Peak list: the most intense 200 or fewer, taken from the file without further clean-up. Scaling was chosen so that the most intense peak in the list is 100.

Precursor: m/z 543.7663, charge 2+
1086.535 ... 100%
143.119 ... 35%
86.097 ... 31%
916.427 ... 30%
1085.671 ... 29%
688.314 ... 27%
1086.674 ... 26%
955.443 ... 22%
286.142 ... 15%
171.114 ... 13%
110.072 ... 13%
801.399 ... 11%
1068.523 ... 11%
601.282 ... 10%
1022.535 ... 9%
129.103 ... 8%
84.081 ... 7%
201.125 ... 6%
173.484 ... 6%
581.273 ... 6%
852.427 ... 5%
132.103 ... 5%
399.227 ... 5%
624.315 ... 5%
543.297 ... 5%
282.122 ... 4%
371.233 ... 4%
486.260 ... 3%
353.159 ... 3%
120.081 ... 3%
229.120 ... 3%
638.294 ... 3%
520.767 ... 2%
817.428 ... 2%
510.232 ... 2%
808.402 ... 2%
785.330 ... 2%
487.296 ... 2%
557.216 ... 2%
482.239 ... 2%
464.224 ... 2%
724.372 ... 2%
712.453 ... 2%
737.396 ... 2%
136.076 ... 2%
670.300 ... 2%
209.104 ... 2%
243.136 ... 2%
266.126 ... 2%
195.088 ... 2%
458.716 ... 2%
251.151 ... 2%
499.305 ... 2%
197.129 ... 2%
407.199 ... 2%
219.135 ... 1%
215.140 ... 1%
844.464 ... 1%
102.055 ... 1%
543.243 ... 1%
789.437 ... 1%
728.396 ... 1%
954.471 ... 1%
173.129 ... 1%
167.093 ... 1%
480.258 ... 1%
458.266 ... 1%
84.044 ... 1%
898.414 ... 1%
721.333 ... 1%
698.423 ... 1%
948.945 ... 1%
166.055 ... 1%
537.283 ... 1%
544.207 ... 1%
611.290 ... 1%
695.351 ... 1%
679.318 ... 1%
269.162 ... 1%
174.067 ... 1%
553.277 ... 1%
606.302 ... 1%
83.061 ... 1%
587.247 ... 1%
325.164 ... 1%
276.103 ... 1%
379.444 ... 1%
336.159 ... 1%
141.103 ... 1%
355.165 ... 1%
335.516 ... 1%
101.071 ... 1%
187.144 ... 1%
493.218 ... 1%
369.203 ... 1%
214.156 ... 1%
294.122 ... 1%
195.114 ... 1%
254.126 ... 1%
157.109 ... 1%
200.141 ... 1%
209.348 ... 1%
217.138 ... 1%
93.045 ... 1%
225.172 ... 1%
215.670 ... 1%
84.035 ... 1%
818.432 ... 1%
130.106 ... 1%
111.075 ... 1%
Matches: {"GLDLSGHAGM(ox)L": "99%"}
Modified residues: oxidation on M10
Calculated mass: 1085.5175 Da
Explained intensity: 67%
Cleavages seen: 8 of 10
Neutral mass: 1085.518 Da
Residues whose order the peaks leave open: G1-L2, G6-H7
Fragment annotation: 1086.535 -> prec+, 143.119 -> a(2)+, 86.097 -> immonium L/I, 916.427 -> y(9)+, 688.314 -> y(7)+, 955.443 -> b(10)+, 286.142 -> b(3)+, 171.114 -> b(2)+, 110.072 -> immonium H, 801.399 -> y(8)+, 601.282 -> y(6)+, 201.125 -> internal LS, 852.427 -> y(9)-CH4SO+, 132.103 -> y(1)+, 399.227 -> b(4)+, 624.315 -> y(7)-CH4SO+, 282.122 -> internal SGH, 371.233 -> a(4)+, 486.260 -> b(5)+, 353.159 -> internal SGHA, 229.120 -> internal LD, 808.402 -> b(9)+, 737.396 -> y(8)-CH4SO+, 670.300 -> y(7)-H2O+, 209.104 -> internal HA, 266.126 -> internal GHA, 195.088 -> internal GH, 458.716 -> y(9)++, 407.199 -> y(4)+, 215.140 -> y(2)-CH4SO+, 173.129 -> internal LS-CO, 167.093 -> internal GH-CO, 480.258 -> y(5)-CH4SO+, 458.266 -> a(5)+, 898.414 -> y(9)-H2O+, 537.283 -> y(6)-CH4SO+, 276.103 -> internal AGM(ox), 336.159 -> y(3)+, 111.075 -> immonium H isotope

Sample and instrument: The sample was taken from Homo sapiens. Conditions of this sample: run type: fraction series; strain: SK-N-MC expressing HLA-A*02:01; material: cells; health: Ewing sarcoma; treatment: untreated; extract: HLA class I peptides (bb7.2 immunoprecipitation); fraction: 3. Take into account that no protease digestion was applied to these peptides. What were the spectra measured on? Orbitrap Fusion.